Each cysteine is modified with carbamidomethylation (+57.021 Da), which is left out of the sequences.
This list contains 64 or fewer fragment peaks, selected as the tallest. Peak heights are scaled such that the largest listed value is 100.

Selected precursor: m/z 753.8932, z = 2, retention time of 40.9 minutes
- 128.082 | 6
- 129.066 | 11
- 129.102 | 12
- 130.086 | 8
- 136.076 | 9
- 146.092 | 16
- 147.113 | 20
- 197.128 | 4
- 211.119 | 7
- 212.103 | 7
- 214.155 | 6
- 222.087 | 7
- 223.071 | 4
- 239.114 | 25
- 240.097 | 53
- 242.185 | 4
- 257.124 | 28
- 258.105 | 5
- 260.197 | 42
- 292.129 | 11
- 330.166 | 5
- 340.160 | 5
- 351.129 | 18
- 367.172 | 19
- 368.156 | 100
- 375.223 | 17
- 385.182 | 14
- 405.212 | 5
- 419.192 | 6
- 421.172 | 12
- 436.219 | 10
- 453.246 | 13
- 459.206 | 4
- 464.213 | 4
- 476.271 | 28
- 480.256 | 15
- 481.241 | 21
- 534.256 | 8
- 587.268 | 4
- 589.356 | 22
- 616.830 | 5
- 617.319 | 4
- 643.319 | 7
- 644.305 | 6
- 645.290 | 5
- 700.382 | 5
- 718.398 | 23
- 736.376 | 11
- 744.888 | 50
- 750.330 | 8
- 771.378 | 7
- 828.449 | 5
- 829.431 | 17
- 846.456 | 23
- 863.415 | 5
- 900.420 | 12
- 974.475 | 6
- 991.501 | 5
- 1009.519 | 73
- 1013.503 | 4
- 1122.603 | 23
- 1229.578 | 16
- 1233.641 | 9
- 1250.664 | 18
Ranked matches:
* QQQIYQELTDLK, probability 0.99
Modified residues: none
Molecular formula: C66H107N17O23
Calculated mass: 1505.7726 Da
Error: -0.5 ppm
Bonds covered: 10 of 11
Neutral mass: 1505.772 Da
Matched peaks:
ion	m/z
y_1	147.113
y_2	260.197
y_3	375.223
y_4	476.271
y_5	589.356
y_6	718.398
y_7	846.456
y_8	1009.519
y_9	1122.603
y_10	1250.664
b_2	257.124
b_3	385.182
y_1-18	129.102
y_1-17	130.086
y_2-18	242.185
y_6-18	700.382
y_7-18	828.449
y_7-17	829.431
y_8-18	991.501
y_10-17	1233.641
y_10-18^2	616.830
y_10-17^2	617.319
b_2-18	239.114
b_2-17	240.097
b_3-18	367.172
b_3-17	368.156
b_4-18	480.256
b_4-17	481.241
b_5-18	643.319
b_5-17	644.305
b_6-18	771.378
b_7-18	900.420
b_8-18	1013.503
b_10-18	1229.578
p-18^2	744.888
internal-YQ	292.129
internal-LTD	330.166
internal-QIY	405.212
internal-YQE	421.172
internal-ELTD	459.206
internal-IYQE	534.256
Imm-Y	136.076

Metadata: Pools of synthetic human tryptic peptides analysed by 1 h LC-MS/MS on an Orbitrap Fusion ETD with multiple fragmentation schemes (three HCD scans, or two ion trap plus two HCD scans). Sample conditions: run type: standard. Ion dissociation was performed by HCD. The peptides are synthetic standards.